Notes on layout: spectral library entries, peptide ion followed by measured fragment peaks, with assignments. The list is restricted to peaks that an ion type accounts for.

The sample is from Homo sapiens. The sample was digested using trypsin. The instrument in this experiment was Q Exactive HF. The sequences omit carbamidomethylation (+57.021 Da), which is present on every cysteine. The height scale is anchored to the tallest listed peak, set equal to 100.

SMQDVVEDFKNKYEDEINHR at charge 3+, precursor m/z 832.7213
1075.501 (100) = y8
175.119 (90) = y1
136.076 (80) = immonium Y
191.085 (78) = a2
120.081 (56) = immonium F
968.472 (53) = y15^2
1317.620 (39) = y10
110.072 (36) = immonium H
912.426 (34) = y7
1203.582 (34) = y9
797.401 (32) = y12^2 13C
1017.999 (30) = y16^2
918.934 (30) = y14^2
796.897 (26) = y12^2
1131.047 (26) = y18-NH3^2
668.353 (25) = y5
219.081 (25) = b2
462.166 (23) = b4
854.420 (23) = y13^2
910.434 (22) = y14-NH3^2
1139.550 (22) = y18^2
783.372 (20) = y6
1035.964 (18) = b17^2
442.233 (17) = int. QDVV
Chance of being right: 0.99